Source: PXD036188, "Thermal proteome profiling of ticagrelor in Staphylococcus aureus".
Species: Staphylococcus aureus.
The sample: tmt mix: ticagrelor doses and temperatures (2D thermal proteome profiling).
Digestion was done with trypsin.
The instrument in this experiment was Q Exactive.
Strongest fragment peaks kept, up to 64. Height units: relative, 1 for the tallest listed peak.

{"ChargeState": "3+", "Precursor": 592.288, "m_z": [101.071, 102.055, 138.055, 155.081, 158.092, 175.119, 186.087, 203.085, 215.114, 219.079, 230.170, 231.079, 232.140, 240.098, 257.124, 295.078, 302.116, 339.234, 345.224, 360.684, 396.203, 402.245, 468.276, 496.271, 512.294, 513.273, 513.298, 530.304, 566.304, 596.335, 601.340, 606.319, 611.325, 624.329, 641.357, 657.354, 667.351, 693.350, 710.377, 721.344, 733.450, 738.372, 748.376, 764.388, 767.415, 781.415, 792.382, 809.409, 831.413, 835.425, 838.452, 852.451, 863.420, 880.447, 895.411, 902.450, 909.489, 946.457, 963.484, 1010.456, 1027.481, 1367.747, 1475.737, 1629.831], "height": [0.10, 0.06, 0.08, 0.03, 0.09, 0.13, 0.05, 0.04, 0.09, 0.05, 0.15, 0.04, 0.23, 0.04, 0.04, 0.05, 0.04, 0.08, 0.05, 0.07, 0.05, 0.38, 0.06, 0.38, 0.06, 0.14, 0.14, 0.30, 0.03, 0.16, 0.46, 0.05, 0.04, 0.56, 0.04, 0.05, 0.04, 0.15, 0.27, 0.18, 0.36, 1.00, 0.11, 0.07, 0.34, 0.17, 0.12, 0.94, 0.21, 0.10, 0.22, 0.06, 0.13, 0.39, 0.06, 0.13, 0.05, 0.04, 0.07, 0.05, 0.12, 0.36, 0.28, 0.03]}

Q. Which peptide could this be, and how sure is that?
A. (+229.16)-HEQNAAM(+15.99)M(+15.99)AQGIGR
Conf.: near certain, 99%

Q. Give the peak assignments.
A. 738.372 is b(4); 809.409 is b(5); 624.329 is b(3); 601.340 is y(6); 880.447 is b(6); 496.271 is b(2); 402.245 is y(4); 530.304 is y(5); 710.377 is a(4); 232.140 is y(2); 831.413 is y(8)-CH4SO; 721.344 is b(4)-NH3; 781.415 is a(5); 596.335 is a(3); 230.170 is whole tag; 513.273 is y(5)-NH3; 175.119 is y(1); 863.420 is b(6)-NH3; 902.450 is y(9)-CH4SO; 792.382 is b(5)-NH3; 1027.481 is b(7); 748.376 is y(7); 101.071 is imm(Q); 158.092 is y(1)-NH3; 215.114 is y(2)-NH3; 339.234 is a(1); 360.684 is b(4)-H2O++; 963.484 is b(7)-CH4SO; 102.055 is imm(E); 895.411 is y(8); 468.276 is a(2); 852.451 is a(6); 219.079 is internal AM(+15.99); 345.224 is y(3); 396.203 is b(5)-H2O++; 1010.456 is b(7)-NH3; 606.319 is b(3)-H2O; 295.078 is internal M(+15.99)M(+15.99); 186.087 is internal NA; 257.124 is internal NAA

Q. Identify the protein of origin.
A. Acetolactate synthase AlsS (alsS, A0A641A735), residues 51 to 64; number of other genes with the same peptide: 4.

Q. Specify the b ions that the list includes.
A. b2, b3, b4, b5, b6 and b7.

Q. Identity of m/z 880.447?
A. m/z 880.447 corresponds to b(6), i.e. the first 6 residues (HEQNAA), charge 1+.